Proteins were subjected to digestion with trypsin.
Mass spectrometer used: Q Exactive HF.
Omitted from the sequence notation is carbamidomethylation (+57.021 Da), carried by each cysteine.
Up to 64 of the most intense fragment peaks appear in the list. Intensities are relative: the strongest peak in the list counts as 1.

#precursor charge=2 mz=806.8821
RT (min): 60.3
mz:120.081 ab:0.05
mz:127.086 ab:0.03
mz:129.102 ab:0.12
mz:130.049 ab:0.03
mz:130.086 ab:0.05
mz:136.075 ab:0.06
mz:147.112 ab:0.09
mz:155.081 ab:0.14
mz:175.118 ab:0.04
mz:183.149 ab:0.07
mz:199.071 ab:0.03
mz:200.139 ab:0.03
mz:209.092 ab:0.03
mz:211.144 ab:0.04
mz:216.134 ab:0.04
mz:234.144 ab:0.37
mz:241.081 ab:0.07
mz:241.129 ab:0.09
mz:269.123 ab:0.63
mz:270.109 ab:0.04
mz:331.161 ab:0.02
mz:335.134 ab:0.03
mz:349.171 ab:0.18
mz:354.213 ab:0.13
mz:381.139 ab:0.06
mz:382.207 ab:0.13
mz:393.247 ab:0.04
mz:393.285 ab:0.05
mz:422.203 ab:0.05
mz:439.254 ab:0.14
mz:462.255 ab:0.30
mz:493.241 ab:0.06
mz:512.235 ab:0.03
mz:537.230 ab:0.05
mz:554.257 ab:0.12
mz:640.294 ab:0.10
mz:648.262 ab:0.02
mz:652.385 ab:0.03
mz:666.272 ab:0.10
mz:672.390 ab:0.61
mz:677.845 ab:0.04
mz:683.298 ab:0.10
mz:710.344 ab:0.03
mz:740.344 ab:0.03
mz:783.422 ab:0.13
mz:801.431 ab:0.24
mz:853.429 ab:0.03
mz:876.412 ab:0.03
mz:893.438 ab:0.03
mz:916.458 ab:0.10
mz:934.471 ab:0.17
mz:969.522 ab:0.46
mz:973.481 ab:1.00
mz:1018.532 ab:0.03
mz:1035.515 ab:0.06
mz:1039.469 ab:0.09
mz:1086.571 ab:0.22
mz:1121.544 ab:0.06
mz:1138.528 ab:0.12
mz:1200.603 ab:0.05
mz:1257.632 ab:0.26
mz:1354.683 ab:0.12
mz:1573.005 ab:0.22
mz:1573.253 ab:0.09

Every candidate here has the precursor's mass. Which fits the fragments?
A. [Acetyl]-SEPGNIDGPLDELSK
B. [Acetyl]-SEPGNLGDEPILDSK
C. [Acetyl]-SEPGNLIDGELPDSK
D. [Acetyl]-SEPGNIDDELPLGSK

B.

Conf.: 0.90
Assigned peaks: 973.48 = y9, 269.12 = int. PGN, 672.39 = y6, 234.14 = y2, 462.26 = y4, 1257.63 = y12, 801.43 = y7, 1086.57 = y10, 349.17 = y3, 439.25 = int. PILD, 155.08 = int. PG, 783.42 = y7-18, 382.21 = int. PGNL, 554.26 = int. PGNLGD, 129.10 = y1-18, 1354.68 = y13, 916.46 = y8, 640.29 = b6, 147.11 = y1, 241.08 = b2-18, 183.15 = int. PI-28, 1200.60 = y11, 130.09 = y1-17, 211.14 = int. PI, 216.13 = y2-18, 677.85 = y13^2, 130.05 = b1, 127.09 = int. PG-28, 331.16 = y3-18